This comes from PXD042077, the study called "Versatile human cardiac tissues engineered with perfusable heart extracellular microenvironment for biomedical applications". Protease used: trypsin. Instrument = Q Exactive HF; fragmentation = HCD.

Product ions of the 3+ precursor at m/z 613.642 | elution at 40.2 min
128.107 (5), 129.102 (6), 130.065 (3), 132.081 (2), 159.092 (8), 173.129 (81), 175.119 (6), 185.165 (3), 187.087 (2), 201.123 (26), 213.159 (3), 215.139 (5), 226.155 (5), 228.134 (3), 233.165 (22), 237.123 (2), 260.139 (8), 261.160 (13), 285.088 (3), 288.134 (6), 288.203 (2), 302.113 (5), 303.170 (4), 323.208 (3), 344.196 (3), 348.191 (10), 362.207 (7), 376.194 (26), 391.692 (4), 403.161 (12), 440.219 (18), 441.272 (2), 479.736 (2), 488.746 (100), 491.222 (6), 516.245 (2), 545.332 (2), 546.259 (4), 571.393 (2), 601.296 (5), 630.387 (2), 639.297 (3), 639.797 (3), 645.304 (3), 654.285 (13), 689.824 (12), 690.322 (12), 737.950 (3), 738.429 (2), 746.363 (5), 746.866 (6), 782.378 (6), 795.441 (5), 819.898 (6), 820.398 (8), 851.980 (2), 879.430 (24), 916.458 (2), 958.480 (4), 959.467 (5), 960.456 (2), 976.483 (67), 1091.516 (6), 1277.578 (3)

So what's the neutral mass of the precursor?
Mass (neutral) 1837.904 Da, computed as (m/z − 1.00728) × 3.

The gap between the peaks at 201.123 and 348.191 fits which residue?
Difference 147.068, in line with phenylalanine (F) (residue mass 147.068).

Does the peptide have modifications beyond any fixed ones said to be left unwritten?
No.

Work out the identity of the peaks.
175.119 = y1; 376.194 = y4; 491.222 = y5; 654.285 = y6; 782.378 = y7; 391.692 = y7++; 879.430 = y8; 440.219 = y8++; 976.483 = y9; 488.746 = y9++; 1091.516 = y10; 546.259 = y10++; 639.297 = y11++; 689.824 = y12++; 746.363 = y13++; 819.898 = y14++; 201.123 = b2; 348.191 = b3; 958.480 = y9-H2O; 479.736 = y9-H2O++; 173.129 = a2; 215.139 = internal LT; 226.155 = internal PK; 233.165 = internal IF-CO; 260.139 = internal TW-CO; 261.160 = internal IF; 288.134 = internal TW; 302.113 = internal WD; 323.208 = internal PPK; 344.196 = internal FLT-H2O; 362.207 = internal FLT; 403.161 = internal TWD; 516.245 = internal LTWD; 601.296 = internal PPKYD; 159.092 = imm. W; 639.797 = y11++ isotope; 690.322 = y12++ isotope; 746.866 = y13++ isotope; 820.398 = y14++ isotope

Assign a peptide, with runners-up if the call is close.
SIFLTWDPPKYDGGSR, very high, 99%

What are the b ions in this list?
b2 and b3.

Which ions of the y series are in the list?
y1, y4, y5, y6, y7, y8, y9, y10, y11, y12, y13 and y14.

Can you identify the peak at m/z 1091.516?
The peak at m/z 1091.516 is assigned to y10, which represents the last 10 residues (DPPKYDGGSR), charge 1+.